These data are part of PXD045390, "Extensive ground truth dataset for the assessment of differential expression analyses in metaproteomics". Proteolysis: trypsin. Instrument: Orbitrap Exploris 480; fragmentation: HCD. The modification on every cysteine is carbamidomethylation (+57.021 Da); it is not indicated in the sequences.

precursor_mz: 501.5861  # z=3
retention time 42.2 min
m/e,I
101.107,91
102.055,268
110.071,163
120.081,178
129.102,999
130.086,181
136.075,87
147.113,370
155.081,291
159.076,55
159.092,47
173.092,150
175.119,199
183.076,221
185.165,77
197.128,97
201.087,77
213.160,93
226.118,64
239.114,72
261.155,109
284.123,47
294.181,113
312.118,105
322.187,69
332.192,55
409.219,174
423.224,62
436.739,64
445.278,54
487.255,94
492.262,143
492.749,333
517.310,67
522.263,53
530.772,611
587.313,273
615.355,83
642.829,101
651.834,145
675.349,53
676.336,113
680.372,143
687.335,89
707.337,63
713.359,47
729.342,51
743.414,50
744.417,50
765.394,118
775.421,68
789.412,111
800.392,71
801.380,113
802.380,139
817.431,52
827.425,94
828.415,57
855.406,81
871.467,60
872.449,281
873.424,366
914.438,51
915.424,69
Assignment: EAELSQERDIANK
Conf.: near certain, 99%
Also possible: none close
Modifications: none; Calculated mass: 1501.7372 Da; Precursor mass error: -0.5 ppm; Backbone bonds with an ion: 9 of 12; Measured neutral mass: 1501.736 Da; Residues the ladder does not order: E1-A2, E7-D9
Fragment matches:
147.113,y1 +K
261.155,y2 +N
332.192,y3 +A
445.278,y4 +I
423.224,y7^2 +ERD
487.255,y8^2 +Q
530.772,y9^2 +S
587.313,y10^2 +L
651.834,y11^2 +E
201.087,b2 +EA
129.102,y1-H2O
130.086,y1-NH3
828.415,y7-NH3
522.263,y9-NH3^2
642.829,y11-H2O^2
183.076,b2-H2O
312.118,b3-H2O
102.055,a1
173.092,a2
101.107,Imm-K